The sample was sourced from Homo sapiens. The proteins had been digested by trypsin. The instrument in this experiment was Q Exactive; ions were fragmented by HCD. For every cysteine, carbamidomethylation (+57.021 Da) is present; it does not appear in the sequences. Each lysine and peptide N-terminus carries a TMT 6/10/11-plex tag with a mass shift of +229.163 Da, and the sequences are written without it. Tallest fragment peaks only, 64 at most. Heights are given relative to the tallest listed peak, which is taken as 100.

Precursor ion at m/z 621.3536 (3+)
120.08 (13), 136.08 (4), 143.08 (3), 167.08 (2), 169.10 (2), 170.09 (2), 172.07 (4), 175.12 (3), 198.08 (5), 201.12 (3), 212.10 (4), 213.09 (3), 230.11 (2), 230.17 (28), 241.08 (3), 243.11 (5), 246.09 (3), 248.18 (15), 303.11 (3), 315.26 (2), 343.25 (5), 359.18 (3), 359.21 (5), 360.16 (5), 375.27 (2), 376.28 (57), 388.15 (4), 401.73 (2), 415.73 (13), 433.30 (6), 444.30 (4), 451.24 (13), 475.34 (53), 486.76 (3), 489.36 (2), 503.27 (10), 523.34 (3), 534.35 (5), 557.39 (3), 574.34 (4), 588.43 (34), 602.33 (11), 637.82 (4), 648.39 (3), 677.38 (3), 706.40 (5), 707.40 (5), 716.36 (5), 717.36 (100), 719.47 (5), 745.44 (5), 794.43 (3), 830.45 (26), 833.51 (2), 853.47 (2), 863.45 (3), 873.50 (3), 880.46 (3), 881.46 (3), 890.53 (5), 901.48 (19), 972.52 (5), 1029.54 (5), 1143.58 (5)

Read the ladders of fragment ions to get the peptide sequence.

The precursor, m/z 621.3536 with charge state 3+, has neutral mass 1861.039 Da.

y-ion series, C-terminus onward, starting at 19.018 (water plus a proton):
y1 376.28: +357.26 = K(+229.16)
y2 475.34: +99.06 = V
y3 588.43: +113.09 = L/I
y4 719.47: +131.04 = M
y5 833.51: +114.04 = N
y6 890.53: +57.02 = G
Subtracting the last y ion from MH+: 971.52 = a stretch that the mass alone does not identify

Stepping through the b ions from the N-terminus, beginning from a proton (1.007):
b1 359.21: +358.20 = E with the terminal +229.16
b3 503.27: +144.06 = possibly G + S (order not shown)
b4 602.33: +99.06 = V
b5 717.36: +115.03 = D
b6 830.45: +113.09 = L/I
b7 901.48: +71.03 = A
b8 972.52: +71.04 = A
b9 1029.54: +57.02 = G
b10 1143.58: +114.04 = N

That gives E{144.06}VDLAAGNMLVK; these steps do not settle the rest. I and L are not distinguished.

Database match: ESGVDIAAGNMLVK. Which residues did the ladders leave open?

Gap 144.06 -> SG (144.053)
Total: 1861.038 Da calculated, 1861.039 Da from the precursor.

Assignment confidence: firm
Labelled peaks:
  143.08 int AA
  172.07 int GN
  230.17 intact tag
  243.11 int AGN
  246.09 int NM
  303.11 int GNM
  359.21 b(1)
  376.28 y(1)
  475.34 y(2)
  503.27 b(3)
  574.34 a(4)
  588.43 y(3)
  602.33 b(4)
  717.36 b(5)
  719.47 y(4)
  830.45 b(6)
  833.51 y(5)
  873.50 y(6)-NH3
  890.53 y(6)
  901.48 b(7)
  972.52 b(8)
  1029.54 b(9)
  1143.58 b(10)
Another precursor seems to contribute: LTFDSSFSPNTGK/3 at m/z 620.34, with y(2) 433.30, b(2) 444.30, y(3) 534.35, y(4) 648.39, b(4) 706.40, y(5) 745.44, b(6) 880.46